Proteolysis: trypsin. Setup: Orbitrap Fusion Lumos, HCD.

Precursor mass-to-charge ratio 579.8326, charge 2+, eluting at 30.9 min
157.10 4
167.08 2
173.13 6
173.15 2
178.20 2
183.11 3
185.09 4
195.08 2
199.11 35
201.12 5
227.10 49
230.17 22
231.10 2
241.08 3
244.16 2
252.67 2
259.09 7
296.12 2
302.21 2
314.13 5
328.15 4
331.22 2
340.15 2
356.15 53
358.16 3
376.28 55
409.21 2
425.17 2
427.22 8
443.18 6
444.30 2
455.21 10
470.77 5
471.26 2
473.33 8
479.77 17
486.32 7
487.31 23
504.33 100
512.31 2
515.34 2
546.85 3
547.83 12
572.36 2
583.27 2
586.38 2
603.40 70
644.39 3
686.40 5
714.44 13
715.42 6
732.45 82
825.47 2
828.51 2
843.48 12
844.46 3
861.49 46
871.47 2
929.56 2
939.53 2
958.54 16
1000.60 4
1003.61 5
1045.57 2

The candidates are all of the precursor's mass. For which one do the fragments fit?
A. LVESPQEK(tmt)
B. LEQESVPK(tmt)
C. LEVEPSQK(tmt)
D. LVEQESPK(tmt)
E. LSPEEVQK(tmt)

Answer: E
b and y ions matched: 2 for A, 3 for B, 3 for C, 3 for D and 10 for E.

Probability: 0.99
Ion assignments: 157.10 SP-CO internal | 167.08 SP-H2O internal | 173.13 a2+ | 183.11 b2-H2O+ | 185.09 SP internal | 199.11 PE-CO internal | 201.12 b2+ | 227.10 PE internal | 230.17 intact tag | 231.10 EE-CO internal | 241.08 EE-H2O internal | 259.09 EE internal | 296.12 SPE-H2O internal | 314.13 SPE internal | 340.15 EEV-H2O internal | 356.15 PEE internal | 358.16 EEV internal | 376.28 y1+ | 409.21 b4-H2O+ | 427.22 b4+ | 443.18 SPEE internal | 455.21 PEEV internal | 470.77 y6-H2O++ | 471.26 y6-NH3++ | 479.77 y6++ | 486.32 y2-H2O+ | 487.31 y2-NH3+ | 504.33 y2+ | 583.27 PEEVQ internal | 586.38 y3-NH3+ | 603.40 y3+ | 714.44 y4-H2O+ | 715.42 y4-NH3+ | 732.45 y4+ | 843.48 y5-H2O+ | 844.46 y5-NH3+ | 861.49 y5+ | 958.54 y6+ | 1045.57 y7+